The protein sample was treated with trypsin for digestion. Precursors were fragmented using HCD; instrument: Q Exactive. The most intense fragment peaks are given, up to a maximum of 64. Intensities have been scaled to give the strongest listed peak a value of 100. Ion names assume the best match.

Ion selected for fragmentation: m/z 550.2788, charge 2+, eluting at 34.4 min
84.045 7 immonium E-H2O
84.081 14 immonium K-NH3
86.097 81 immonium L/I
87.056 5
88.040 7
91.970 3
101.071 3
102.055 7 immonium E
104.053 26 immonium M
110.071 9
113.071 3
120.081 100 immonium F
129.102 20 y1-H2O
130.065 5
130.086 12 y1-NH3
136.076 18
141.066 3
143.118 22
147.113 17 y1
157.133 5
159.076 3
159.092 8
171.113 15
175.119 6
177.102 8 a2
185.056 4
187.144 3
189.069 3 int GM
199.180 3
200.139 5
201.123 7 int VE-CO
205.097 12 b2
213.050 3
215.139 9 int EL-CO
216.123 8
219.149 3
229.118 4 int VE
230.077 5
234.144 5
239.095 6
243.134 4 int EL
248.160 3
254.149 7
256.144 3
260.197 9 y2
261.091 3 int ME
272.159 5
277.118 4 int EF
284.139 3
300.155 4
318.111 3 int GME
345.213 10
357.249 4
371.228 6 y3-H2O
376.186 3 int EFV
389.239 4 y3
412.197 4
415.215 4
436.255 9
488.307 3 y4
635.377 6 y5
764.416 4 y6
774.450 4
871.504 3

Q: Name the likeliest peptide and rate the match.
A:
- FGMEFVELK	0.99

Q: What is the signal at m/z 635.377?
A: m/z 635.377 is y5: the last 5 residues (FVELK), charge 1+.

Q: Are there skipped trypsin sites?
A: No, none.